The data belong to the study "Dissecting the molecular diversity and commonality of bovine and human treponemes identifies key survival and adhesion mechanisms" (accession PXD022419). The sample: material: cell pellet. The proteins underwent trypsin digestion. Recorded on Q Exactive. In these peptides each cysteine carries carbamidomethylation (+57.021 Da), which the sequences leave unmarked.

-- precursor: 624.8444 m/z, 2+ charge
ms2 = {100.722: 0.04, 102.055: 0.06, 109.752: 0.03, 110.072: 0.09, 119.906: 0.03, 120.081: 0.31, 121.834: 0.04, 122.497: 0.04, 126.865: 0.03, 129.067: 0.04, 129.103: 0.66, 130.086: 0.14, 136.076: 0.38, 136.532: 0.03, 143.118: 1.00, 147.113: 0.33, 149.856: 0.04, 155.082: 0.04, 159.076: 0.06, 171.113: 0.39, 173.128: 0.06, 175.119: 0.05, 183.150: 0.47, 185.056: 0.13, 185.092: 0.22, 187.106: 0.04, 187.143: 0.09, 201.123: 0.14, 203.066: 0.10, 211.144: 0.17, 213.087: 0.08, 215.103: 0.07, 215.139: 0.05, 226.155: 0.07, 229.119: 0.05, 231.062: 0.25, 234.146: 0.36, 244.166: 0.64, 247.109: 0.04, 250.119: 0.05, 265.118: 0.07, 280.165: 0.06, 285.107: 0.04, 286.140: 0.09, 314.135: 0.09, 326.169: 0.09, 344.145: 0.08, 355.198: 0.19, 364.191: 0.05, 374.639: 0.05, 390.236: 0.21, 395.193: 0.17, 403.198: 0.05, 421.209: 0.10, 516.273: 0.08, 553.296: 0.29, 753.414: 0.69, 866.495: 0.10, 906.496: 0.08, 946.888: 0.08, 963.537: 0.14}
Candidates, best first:
#1 AVDPISIYGVSK, probability 0.99
Mods: none | Error: -1.5 ppm | Matched intensity: 64% | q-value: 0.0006 | Order not fixed by the main ion series: A1-V2, S6-I7, G9-V10
Assignments:
- 129.103: y1-H2O
- 130.086: y1-NH3
- 136.076: immonium Y
- 143.118: a2
- 147.113: y1
- 171.113: b2
- 173.128: int. IS-CO
- 183.150: int. PI-CO
- 185.092: int. DP-CO
- 187.106: int. VS
- 201.123: int. IS
- 211.144: int. PI
- 213.087: int. DP
- 215.103: int. VD
- 234.146: y2
- 286.140: b3
- 326.169: int. DPI
- 390.236: y4
- 421.209: int. SIYG
- 553.296: y5
- 753.414: y7
- 866.495: y8
- 963.537: y9